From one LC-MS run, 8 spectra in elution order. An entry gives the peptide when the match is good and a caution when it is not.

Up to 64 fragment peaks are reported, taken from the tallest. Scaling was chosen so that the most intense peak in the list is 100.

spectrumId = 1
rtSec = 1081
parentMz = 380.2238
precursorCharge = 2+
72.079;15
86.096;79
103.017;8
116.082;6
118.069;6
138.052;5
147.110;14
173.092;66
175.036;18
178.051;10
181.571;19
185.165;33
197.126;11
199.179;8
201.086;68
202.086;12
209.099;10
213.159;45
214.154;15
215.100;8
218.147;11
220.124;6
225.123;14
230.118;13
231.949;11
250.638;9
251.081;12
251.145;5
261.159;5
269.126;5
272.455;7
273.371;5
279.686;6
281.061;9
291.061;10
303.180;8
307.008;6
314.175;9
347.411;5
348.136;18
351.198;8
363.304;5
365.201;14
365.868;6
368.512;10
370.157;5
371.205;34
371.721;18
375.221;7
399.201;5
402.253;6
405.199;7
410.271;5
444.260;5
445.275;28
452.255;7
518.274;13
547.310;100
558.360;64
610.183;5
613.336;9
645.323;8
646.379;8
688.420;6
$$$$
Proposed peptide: AELGAVAK at M+1 [80%]
Explained peaks: y1+ +K = 147.110 | y2+ +A = 218.147 | y5+ +GAV = 445.275 | y6+ +L = 558.360 | y6++ = 279.686 | b2+ +AE = 201.086 | b3+ +L = 314.175 | a2+ = 173.092 | precursor-NH3++ = 371.205 | immonium V = 72.079 | immonium L/I = 86.096

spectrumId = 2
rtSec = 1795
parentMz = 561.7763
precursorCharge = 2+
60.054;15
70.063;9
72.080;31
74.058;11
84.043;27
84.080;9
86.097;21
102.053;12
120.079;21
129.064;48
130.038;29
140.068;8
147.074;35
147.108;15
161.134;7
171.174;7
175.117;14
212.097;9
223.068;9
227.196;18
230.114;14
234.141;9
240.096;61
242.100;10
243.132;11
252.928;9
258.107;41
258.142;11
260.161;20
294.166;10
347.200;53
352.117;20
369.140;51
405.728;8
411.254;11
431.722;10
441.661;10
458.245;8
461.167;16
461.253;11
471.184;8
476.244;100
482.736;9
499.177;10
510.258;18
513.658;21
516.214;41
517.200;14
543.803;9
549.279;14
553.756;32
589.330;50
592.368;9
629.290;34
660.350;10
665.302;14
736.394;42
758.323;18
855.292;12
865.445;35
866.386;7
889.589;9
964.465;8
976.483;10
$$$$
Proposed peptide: unassigned

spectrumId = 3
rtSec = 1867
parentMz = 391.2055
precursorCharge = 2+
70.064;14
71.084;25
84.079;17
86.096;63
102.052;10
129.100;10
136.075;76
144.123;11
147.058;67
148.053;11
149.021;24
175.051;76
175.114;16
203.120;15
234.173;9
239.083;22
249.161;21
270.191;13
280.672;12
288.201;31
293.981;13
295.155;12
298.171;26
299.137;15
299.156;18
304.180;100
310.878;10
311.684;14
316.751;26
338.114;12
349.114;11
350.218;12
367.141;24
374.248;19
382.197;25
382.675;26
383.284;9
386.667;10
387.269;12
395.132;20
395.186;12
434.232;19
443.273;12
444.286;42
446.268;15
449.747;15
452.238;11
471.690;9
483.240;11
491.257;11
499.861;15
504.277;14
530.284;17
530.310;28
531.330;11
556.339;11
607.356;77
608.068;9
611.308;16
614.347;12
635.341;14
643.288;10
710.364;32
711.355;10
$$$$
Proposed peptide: ACYGVLR [90%]
Modified residues: none
Elemental formula: C34H56N10O9S
Matched intensity: 48%
Cleavages seen: 5 of 6
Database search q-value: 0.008
Explained peaks: y2+ +LR = 288.201 | y3+ +V = 387.269 | y4+ +G = 444.286 | y5+ +Y = 607.356 | y5++ = 304.180 | y6+ +C = 710.364 | b2+ +AC = 175.051 | b3+ +Y = 338.114 | b4+ +G = 395.132 | y2-H2O+ = 270.191 | a2+ = 147.058 | a4+ = 367.141 | precursor-H2O++ = 382.197 | immonium L/I = 86.096 | immonium Y = 136.075

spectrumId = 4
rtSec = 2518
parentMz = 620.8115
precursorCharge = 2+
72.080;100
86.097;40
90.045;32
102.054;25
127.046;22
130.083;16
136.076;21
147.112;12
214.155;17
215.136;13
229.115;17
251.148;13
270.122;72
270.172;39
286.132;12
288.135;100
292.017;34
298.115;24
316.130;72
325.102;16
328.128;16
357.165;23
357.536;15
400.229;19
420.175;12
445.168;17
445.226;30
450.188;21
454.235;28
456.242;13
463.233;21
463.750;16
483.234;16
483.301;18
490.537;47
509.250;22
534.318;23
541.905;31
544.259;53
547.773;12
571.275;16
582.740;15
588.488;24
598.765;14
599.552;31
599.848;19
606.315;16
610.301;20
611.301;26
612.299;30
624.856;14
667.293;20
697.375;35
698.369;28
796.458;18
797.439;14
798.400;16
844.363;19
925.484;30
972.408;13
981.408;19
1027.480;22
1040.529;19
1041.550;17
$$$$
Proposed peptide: [Formyl]-MGVEVYHHLK [85%]
Modified residues: formylation on the N-terminus
Elemental formula: C56H85N15O15S
Matched intensity: 36%
Cleavages seen: 7 of 9
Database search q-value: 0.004
Explained peaks: y1+ +K = 147.112 | y4+ +HHL = 534.318 | y5+ +Y = 697.375 | y7+ +EV = 925.484 | b3+ +[Formyl]-MGV = 316.130 | b4+ +E = 445.168 | b7+ +VYH = 844.363 | b8+ +H = 981.408 | y7-H2O++ = 454.235 | b3-H2O+ = 298.115 | a3+ = 288.135 | precursor-NH3++ = 612.299 | immonium V = 72.080 | immonium L/I = 86.097 | immonium E = 102.054 | immonium Y = 136.076

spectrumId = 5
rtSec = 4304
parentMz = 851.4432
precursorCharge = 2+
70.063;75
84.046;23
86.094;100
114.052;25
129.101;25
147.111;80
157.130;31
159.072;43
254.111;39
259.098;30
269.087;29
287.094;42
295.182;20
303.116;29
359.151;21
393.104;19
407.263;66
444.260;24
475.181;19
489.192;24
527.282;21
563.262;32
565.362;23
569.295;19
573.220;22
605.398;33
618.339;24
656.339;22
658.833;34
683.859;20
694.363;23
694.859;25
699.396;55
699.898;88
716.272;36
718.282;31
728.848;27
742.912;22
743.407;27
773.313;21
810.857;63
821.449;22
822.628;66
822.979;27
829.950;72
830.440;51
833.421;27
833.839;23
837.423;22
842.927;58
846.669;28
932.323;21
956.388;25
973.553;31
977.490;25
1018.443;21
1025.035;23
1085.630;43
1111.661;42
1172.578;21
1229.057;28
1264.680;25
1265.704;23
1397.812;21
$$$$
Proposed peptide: [Carbamyl]-SSSPSQTIEHVVLFK [85%]
Modified residues: carbamylation on the N-terminus
Elemental formula: C75H120N20O25
Matched intensity: 36%
Cleavages seen: 7 of 14
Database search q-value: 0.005
Explained peaks: y1+ +K = 147.111 | y3+ +LF = 407.263 | y5+ +VV = 605.398 | y9+ = 1085.630 | y12++ +PSQ = 699.396 | y13++ +S = 742.912 | b5+ = 489.192 | y1-H2O+ = 129.101 | b3-H2O+ = 287.094 | precursor-NH3++ = 842.927 | internal-SSPS = 359.151 | internal-PSQTI = 527.282 | immonium P = 70.063 | immonium L/I = 86.094 | y12++ 13C = 699.898 | y13++ 13C = 743.407

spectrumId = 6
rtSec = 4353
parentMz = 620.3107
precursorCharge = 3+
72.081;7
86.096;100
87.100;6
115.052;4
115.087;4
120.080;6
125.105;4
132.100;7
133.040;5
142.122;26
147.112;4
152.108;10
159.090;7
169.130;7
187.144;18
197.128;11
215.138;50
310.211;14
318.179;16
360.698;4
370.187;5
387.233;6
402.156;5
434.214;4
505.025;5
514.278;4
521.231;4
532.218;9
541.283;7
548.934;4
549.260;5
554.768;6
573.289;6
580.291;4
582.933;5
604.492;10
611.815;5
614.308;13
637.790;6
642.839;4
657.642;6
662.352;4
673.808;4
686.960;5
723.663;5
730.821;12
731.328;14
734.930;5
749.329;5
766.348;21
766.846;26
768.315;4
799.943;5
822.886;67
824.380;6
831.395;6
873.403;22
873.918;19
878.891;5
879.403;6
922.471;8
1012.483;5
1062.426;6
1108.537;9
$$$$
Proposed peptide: LTLADALVYAC[Carbamidomethyl]NQGAEK and a sodium ion in place of a proton (+21.982 Da), position not fixed by the fragments [90%]
Explained peaks: y1+ +K = 147.112 | y9+ = 1062.426 | y11++ +LV = 637.790 | y13++ +DA = 730.821 | y14++ +A = 766.348 | y15++ +L = 822.886 | y16++ +T = 873.403 | b2+ +LT = 215.138 | b5+ +LAD = 514.278 | b2-H2O+ = 197.128 | b3-H2O+ = 310.211 | a2+ = 187.144 | precursor-H2O+++ = 614.308 | immonium V = 72.081 | immonium L/I = 86.096 | immonium L/I 13C = 87.100 | y13++ 13C = 731.328 | y14++ 13C = 766.846

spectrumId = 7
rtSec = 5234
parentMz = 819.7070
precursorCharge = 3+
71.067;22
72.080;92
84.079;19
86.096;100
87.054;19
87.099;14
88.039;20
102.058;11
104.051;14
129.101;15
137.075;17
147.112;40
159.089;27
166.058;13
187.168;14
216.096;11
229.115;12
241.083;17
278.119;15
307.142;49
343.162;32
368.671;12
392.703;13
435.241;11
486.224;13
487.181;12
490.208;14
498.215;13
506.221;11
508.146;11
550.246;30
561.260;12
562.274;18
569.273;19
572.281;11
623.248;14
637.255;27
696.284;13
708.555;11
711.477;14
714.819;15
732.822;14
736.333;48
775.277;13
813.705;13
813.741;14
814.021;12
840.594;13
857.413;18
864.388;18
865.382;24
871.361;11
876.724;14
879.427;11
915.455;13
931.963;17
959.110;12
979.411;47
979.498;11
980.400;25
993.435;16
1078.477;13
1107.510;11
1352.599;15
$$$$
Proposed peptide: IDNYMVQQLDGTVNEWGWC[Carbamidomethyl]K at M+1 [80%]; or IDNYMVQQ[Deamidated]LDGTVNEWGWC[Carbamidomethyl]K [10%]; or IDNYMVQ[Deamidated]QLDGTVNEWGWC[Carbamidomethyl]K [5%]
Explained peaks, assuming the first: y1+ +K = 147.112 | y2+ +C[Carbamidomethyl] = 307.142 | y4+ +GW = 550.246 | y5++ +W = 368.671 | y6+ +E = 865.382 | y7+ +N = 979.411 | y7++ = 490.208 | y8+ +V = 1078.477 | y12++ = 732.822 | b2+ +ID = 229.115 | b3+ +N = 343.162 | b4+ +Y = 506.221 | b5+ +M = 637.255 | b6+ +V = 736.333 | b7+ +Q = 864.388 | y1-H2O+ = 129.101 | precursor-NH3+++ = 813.705 | immonium V = 72.080 | immonium K-NH3 = 84.079 | immonium L/I = 86.096 | immonium N = 87.054 | immonium D = 88.039 | immonium M = 104.051 | immonium W = 159.089 | immonium L/I 13C = 87.099

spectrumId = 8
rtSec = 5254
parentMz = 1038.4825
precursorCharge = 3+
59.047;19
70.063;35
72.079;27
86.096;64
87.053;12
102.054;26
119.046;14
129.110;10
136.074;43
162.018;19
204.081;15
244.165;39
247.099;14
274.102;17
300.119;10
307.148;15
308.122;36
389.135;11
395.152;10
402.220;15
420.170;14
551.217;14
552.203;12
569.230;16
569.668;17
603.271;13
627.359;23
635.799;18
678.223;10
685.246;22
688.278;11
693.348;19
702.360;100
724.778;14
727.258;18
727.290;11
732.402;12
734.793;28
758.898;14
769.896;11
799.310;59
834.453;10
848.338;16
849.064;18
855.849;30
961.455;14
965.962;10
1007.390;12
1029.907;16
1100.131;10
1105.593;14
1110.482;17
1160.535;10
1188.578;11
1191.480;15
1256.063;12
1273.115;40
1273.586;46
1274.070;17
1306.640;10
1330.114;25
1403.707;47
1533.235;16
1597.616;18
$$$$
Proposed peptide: SGYFNPEMEEYVEIPSDTGITFNVQPK and a sodium ion in place of a proton (+21.982 Da), position not fixed by the fragments [40%]
Explained peaks: y2+ +PK = 244.165 | y6+ = 732.402 | y12+ = 1306.640 | y13+ +P = 1403.707 | y13++ = 702.360 | y14++ +I = 758.898 | y22++ = 1273.115 | y23++ +N = 1330.114 | b3+ +SGY = 308.122 | b5+ +FN = 569.230 | b13+ = 1597.616 | y13-H2O++ = 693.348 | b5-H2O+ = 551.217 | b5-NH3+ = 552.203 | internal-DTG = 274.102 | internal-PSD = 300.119 | immonium P = 70.063 | immonium V = 72.079 | immonium L/I = 86.096 | immonium E = 102.054 | immonium Y = 136.074

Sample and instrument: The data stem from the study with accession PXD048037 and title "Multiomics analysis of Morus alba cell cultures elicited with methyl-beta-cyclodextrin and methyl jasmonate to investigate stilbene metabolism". Sample: Morus alba. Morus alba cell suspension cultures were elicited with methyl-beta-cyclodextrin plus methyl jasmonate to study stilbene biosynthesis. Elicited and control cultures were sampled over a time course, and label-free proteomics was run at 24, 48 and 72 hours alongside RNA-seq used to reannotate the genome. Sample details: material: suspension culture cells; extract: total protein, phenol extraction, tryptic digest. For digestion, trypsin was used. Instrument: 6550 iFunnel Q-TOF LC/MS; fragmentation: CID.